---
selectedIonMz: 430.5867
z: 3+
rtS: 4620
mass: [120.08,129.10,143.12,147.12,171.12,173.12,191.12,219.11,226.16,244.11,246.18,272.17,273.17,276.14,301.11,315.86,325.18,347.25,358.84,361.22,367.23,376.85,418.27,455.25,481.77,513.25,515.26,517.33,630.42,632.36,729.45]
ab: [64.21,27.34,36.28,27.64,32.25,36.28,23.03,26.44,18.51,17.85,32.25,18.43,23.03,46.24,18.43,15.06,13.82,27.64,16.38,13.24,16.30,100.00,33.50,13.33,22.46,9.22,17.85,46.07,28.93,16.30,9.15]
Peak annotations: 147.12: y1 +K, 246.18: y2 +V, 418.27: y4 +AT, 517.33: y5 +V, 630.42: y6 +I, 219.11: b2 +FA, 276.14: b3 +G, 129.10: y1-H2O, 191.12: a2, 120.08: imm. F
Best match: FAGIGDVIVATVK, almost certain
Monoisotopic mass: 1288.7391 Da
Matched intensity: 42%
Order not shown by the fragments: F1-A2, I4-V7, A10-T11

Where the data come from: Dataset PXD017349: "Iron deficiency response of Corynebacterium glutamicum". Organism of origin: Corynebacterium glutamicum ATCC 13032. Conditions of this sample: strain: ATCC 13032; genotype: wild type; material: cells; medium: glucose minimal medium; time: late exponential phase; treatment: regular iron; dose: 36 µM iron. Digestion: trypsin. Acquisition instrument: TripleTOF 6600.